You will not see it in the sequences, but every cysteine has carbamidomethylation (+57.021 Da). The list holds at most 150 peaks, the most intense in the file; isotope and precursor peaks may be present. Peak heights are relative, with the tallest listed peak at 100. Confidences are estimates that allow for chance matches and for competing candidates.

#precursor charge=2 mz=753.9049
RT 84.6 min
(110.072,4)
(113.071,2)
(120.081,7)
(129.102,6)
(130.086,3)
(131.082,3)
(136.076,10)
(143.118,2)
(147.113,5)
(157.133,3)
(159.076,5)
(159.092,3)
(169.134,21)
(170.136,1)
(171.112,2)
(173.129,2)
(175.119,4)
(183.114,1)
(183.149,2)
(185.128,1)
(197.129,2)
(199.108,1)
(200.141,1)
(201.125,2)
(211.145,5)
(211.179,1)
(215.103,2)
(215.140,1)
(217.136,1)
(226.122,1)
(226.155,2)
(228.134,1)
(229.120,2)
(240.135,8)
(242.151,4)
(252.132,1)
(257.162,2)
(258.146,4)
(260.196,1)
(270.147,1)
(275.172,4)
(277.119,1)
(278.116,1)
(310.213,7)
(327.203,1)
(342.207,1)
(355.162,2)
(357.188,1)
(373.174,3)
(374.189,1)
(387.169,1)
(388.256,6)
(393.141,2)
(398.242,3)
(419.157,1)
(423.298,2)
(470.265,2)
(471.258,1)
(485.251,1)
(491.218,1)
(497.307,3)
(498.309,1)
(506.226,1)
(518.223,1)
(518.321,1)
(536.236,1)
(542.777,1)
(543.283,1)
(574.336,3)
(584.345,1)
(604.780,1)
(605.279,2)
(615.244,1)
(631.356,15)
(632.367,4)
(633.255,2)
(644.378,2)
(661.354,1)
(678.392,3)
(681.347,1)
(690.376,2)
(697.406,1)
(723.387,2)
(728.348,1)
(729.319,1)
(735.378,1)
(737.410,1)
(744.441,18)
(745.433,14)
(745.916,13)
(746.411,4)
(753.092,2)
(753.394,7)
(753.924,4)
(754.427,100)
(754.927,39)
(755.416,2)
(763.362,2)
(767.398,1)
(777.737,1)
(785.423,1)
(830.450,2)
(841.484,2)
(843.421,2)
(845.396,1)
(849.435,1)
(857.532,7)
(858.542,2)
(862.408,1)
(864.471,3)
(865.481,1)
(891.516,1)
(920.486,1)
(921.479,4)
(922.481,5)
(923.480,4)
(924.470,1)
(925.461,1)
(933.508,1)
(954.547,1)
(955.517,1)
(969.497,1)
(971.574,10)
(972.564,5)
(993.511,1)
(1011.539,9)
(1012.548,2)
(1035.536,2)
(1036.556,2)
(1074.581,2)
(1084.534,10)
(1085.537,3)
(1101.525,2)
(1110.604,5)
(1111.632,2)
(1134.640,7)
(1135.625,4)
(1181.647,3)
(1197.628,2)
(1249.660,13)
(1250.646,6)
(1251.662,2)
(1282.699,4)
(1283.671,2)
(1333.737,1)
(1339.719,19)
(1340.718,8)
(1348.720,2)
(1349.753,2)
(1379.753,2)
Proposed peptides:
  GTVDYNILGWLQK [99%]
Mods: none
Elemental formula: C70H107N17O20
Mass error: +4.9 ppm
Share of listed intensity explained: 25%
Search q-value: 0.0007
Organism: Mus musculus
Termini: one end was not made by the enzyme
Ions assigned: 129.102 y1-H2O, 130.086 y1-NH3, 131.082 a2, 136.076 Y immonium, 147.113 y1, 159.076 b2, 159.092 W immonium, 240.135 b3-H2O, 257.162 y2-H2O, 258.146 b3, 275.172 y2, 355.162 b4-H2O, 373.174 b4, 388.256 y3, 393.141 internal-DYN, 398.242 internal-NILG, 485.251 internal-GWLQ, 506.226 internal-DYNI, 518.223 b5-H2O, 536.236 b5, 574.336 y4, 631.356 y5, 633.255 b6-NH3, 744.441 y6, 763.362 b7, 857.532 y7, 858.542 y7 iso1, 954.547 y8-NH3, 971.574 y8, 1134.640 y9, 1249.660 y10, 1348.720 y11

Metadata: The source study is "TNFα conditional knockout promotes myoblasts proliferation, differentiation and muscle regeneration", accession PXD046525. Source organism: Mus musculus. Experimental condition: material: primary myoblasts; genotype: floxed control (Tnf flox); time: 2 days differentiation; extract: nuclear protein fraction. Digest: trypsin. Fragmentation was carried out by HCD, with Orbitrap Exploris 480 as the instrument.